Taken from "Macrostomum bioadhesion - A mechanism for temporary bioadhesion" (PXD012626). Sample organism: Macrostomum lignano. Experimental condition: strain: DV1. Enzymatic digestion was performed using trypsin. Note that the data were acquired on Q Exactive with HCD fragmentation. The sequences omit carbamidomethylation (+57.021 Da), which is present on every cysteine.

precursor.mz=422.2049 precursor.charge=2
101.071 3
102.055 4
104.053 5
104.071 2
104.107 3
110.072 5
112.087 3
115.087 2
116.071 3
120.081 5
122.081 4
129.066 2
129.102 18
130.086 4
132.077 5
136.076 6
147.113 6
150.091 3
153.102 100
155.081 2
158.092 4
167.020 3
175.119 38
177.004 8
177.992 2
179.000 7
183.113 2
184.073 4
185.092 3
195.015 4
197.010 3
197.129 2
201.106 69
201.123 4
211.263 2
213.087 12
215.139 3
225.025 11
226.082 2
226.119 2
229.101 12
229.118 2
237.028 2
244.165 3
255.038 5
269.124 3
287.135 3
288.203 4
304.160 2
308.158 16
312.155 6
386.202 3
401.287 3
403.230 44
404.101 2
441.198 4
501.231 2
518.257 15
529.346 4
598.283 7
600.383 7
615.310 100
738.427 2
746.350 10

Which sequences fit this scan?
PMPDVER
Conf.: secure

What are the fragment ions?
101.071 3 unassigned
102.055 4 immonium E
104.053 5 immonium M
104.071 2 unassigned
104.107 3 unassigned
110.072 5 unassigned
112.087 3 immonium R-NH3
115.087 2 unassigned
116.071 3 unassigned
120.081 5 unassigned
122.081 4 unassigned
129.066 2 unassigned
129.102 18 unassigned
130.086 4 unassigned
132.077 5 unassigned
136.076 6 unassigned
147.113 6 unassigned
150.091 3 unassigned
153.102 100 unassigned
155.081 2 unassigned
158.092 4 y1-NH3
167.020 3 unassigned
175.119 38 y1
177.004 8 unassigned
177.992 2 unassigned
179.000 7 unassigned
183.113 2 unassigned
184.073 4 unassigned
185.092 3 internal-PD-CO
195.015 4 unassigned
197.010 3 unassigned
197.129 2 unassigned
201.106 69 a2
201.123 4 internal-VE-CO
211.263 2 unassigned
213.087 12 internal-PD
215.139 3 unassigned
225.025 11 unassigned
226.082 2 unassigned
226.119 2 unassigned
229.101 12 b2
229.118 2 internal-VE
237.028 2 unassigned
244.165 3 unassigned
255.038 5 unassigned
269.124 3 unassigned
287.135 3 y2-NH3
288.203 4 unassigned
304.160 2 y2
308.158 16 y5^2
312.155 6 internal-PDV
386.202 3 y3-NH3
401.287 3 unassigned
403.230 44 y3
404.101 2 unassigned
441.198 4 internal-PDVE
501.231 2 y4-NH3
518.257 15 y4
529.346 4 unassigned
598.283 7 y5-NH3
600.383 7 unassigned
615.310 100 y5
738.427 2 unassigned
746.350 10 y6

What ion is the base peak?
Ion: y5. m/z: 615.310. Corresponds to the last 5 residues (PDVER), charge 1+.

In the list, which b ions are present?
b2.

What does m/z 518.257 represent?
m/z 518.257 is assigned as y4, that is, the last 4 residues (DVER), charge 1+.